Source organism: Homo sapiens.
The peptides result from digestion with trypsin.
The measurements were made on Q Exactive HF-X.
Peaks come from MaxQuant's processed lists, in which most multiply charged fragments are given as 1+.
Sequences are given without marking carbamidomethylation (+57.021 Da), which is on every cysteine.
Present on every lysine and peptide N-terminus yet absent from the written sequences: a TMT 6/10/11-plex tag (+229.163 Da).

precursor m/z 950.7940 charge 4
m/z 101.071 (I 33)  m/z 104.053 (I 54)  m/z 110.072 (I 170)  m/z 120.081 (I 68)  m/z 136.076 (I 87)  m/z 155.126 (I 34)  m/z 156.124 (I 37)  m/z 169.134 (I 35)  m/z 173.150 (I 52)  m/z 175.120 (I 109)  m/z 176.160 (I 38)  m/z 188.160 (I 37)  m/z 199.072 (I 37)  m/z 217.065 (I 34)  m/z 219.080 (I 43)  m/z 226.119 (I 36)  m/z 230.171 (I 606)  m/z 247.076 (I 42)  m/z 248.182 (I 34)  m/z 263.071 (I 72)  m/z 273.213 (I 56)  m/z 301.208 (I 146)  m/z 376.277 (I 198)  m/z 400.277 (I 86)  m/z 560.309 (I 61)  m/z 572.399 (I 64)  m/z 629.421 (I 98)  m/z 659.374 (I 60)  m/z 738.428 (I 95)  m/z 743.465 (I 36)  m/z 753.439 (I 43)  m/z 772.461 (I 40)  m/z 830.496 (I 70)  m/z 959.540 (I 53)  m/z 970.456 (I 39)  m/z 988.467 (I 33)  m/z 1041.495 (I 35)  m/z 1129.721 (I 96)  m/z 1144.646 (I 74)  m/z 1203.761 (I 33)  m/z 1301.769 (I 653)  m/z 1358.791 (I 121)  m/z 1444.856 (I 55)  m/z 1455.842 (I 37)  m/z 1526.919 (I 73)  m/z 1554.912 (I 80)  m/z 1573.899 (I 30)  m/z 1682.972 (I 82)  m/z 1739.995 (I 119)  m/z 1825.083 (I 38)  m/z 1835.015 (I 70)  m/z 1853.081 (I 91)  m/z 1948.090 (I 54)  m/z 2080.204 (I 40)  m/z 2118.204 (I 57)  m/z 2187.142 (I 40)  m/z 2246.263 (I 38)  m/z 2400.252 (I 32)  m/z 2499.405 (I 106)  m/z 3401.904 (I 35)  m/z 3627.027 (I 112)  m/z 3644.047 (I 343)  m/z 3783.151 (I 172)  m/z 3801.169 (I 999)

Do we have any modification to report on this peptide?
No, nothing to report.

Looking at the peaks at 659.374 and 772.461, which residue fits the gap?
The gap equals 113.087 and corresponds to leucine or isoleucine (L/I), which has a residue mass of 113.084.

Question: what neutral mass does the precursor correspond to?
(m/z − 1.00728) × 4 = 3799.147 Da.

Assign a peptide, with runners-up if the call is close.
AVCVLKGDGPVQGIINFEQKESNGPVK (99%)

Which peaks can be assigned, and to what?
y1	376.277
y3	572.399
y4	629.421
y5	743.465
y6	830.496
y7	959.540
y9	1444.856
y10	1573.899
y12	1835.015
y13	1948.090
y15	2118.204
y16	2246.263
y19	2499.405
b1	301.208
b2	400.277
b3	560.309
b4	659.374
b5	772.461
b6	1129.721
b8	1301.769
b9	1358.791
b10	1455.842
b11	1554.912
b12	1682.972
b13	1739.995
b14	1853.081
b16	2080.204
a1	273.213
a11	1526.919
a14	1825.083
Q immonium	101.071
F immonium	120.081
cleaved tag	230.171